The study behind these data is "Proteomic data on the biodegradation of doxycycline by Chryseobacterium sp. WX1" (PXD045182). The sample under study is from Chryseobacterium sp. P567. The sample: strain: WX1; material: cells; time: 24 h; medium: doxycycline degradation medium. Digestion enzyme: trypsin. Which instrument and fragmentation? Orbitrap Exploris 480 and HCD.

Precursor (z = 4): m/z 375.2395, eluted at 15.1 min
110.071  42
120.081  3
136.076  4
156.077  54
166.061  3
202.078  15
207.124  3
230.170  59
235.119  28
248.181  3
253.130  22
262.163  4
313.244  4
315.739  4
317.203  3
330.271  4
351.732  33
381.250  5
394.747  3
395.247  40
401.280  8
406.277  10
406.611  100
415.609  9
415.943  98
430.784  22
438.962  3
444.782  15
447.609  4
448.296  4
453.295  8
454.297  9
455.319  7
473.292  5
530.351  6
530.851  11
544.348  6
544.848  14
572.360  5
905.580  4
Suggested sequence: [+229.1629]-K[+229.1629]DSVK[+229.1629]PH - very likely
PTMs: a TMT 6/10/11-plex tag on the N-terminus, a TMT 6/10/11-plex tag on K1 and a TMT 6/10/11-plex tag on K5
Elemental formula: C59[13C]12H119N14[15N]3O17
Calculated mass: 1496.9283 Da
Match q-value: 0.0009
Observed mass: 1496.929 Da
Fragment matches: b5^3 (415.943), tag ion (230.170), y1 (156.077), immonium H (110.071), b3^2 (395.247), b2^2 (351.732), y2-18 (235.119), y2 (253.130), b4^2 (444.782), internal K[+229.1629]P (455.319), b6^3 (448.296)